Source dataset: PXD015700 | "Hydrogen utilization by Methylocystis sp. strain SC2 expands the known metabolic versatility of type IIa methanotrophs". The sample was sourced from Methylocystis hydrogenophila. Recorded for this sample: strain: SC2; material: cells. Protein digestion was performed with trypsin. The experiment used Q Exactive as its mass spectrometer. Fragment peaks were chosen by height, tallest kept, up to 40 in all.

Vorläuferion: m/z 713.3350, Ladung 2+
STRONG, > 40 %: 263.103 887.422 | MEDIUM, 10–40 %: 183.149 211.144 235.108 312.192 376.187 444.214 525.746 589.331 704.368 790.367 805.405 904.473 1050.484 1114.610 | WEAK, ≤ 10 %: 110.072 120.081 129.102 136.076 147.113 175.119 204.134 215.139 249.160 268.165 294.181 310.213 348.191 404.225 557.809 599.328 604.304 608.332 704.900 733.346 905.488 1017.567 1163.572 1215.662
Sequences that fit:
* DFIYPGEAEASAR | 0.99
Molecular formula: C63H92N16O22
Calculated monoisotopic mass: 1424.6572 Da
Intensity explained: 58%
Precursor neutral mass: 1424.655 Da
Residues the ladder does not order: D1-F2, A8-E9, A10-A12
Assigned peaks:
mz,ion
887.422,y9
263.103,b2
376.187,b3
444.214,y9^2+
1050.484,y10
235.108,a2
790.367,y8
525.746,y10^2+
136.076,imm(Y)
604.304,y6
404.225,y4
120.081,imm(F)
175.119,y1
1163.572,y11
348.191,a3
733.346,y7